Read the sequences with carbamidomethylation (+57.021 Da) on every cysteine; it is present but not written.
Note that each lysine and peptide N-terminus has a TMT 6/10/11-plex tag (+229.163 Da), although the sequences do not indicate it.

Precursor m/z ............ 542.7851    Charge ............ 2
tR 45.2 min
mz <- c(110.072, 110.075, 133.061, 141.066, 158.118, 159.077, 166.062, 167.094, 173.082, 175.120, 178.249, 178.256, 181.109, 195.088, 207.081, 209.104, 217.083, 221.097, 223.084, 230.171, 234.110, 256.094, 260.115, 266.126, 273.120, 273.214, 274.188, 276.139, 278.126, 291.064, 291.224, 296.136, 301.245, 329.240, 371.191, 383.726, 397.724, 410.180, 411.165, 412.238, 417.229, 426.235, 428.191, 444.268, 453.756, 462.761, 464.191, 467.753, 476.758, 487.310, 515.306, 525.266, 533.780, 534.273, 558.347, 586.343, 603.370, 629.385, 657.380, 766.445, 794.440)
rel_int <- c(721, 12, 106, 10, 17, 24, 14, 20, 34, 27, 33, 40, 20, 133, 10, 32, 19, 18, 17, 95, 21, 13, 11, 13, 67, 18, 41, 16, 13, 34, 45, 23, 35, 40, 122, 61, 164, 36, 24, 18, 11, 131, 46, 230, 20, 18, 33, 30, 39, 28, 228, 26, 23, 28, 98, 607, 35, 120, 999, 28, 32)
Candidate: VDAAAHGTN (confidence 99%)
PTMs: only the fixed ones
Formula: C42[13C]4H74N13[15N]O16
Intensity explained: 85%
Organism: Desulfitobacterium hafniense
Specificity: one end was not made by the enzyme
Assigned peaks:
immonium H	110.072
y1+	133.061
int(GT-H2O)	141.066
int(GT)	159.077
int(HG-CO)	167.094
int(AH-CO)	181.109
int(HG)	195.088
int(AH)	209.104
y2-NH3+	217.083
whole tag	230.171
y2+	234.110
int(AHG)	266.126
y3-H2O+	273.120
int(HGT-H2O)	278.126
int(HGT)	296.136
a1+	301.245
b1+	329.240
b6++	397.724
y4-H2O+	410.180
y4-NH3+	411.165
b7-H2O++	417.229
b7++	426.235
y4+	428.191
b2+	444.268
b8-H2O++	467.753
b8++	476.758
a3+	487.310
b3+	515.306
parent-H2O++	533.780
parent-NH3++	534.273
a4+	558.347
b4+	586.343
a5+	629.385
b5+	657.380
a6+	766.445
b6+	794.440

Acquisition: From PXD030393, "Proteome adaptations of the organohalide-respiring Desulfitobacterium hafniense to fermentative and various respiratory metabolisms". Species sampled: Desulfitobacterium hafniense DCB-2. Conditions of this sample: strain: DCB-2; material: cells; extract: OFF-Gel peptide fraction; fraction: 01. Proteins were digested with trypsin. Data were collected with HCD fragmentation on Orbitrap Fusion Lumos.